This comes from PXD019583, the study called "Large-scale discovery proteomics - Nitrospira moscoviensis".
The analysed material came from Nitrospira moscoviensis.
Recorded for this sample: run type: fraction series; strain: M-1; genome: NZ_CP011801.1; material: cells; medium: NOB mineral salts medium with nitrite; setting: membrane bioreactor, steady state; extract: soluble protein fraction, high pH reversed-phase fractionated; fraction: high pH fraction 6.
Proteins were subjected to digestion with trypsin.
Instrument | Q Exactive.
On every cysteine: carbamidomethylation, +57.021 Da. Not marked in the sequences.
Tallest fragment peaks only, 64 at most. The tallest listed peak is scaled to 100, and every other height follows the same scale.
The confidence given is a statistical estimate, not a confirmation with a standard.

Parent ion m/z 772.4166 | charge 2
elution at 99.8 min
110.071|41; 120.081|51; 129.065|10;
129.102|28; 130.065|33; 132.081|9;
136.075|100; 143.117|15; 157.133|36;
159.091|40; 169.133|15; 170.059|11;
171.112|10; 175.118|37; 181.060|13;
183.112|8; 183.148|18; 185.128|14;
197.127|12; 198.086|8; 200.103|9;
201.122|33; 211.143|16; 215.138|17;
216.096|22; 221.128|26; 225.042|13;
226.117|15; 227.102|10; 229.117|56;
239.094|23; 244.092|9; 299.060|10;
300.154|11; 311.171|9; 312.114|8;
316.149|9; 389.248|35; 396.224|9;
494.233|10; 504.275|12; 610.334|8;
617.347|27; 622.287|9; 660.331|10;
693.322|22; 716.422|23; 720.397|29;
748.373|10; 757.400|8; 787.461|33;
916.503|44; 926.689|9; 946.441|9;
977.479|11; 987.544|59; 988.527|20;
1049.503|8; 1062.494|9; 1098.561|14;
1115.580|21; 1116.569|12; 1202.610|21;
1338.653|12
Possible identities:
#1 IDLSQAEAVLDTIR: firm
Molecular formula: C66H114N18O24
Calculated mass: 1542.8253 Da
Precursor error: -4.3 ppm
Bond coverage: 8 of 13
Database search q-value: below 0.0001
Protein match: tRNA modification GTPase MnmE (trmE, A0A0K2G715)
Organism: Nitrospira moscoviensis
Measured neutral mass: 1542.819 Da
Peak labels: 987.544 y9+, 229.117 b2+, 916.503 y8+, 175.118 y1+, 389.248 y3+, 787.461 y7+, 201.122 a2+, 716.422 y6+, 1098.561 y10-NH3+, 504.275 y4+, 300.154 int EAV, 316.149 int DLS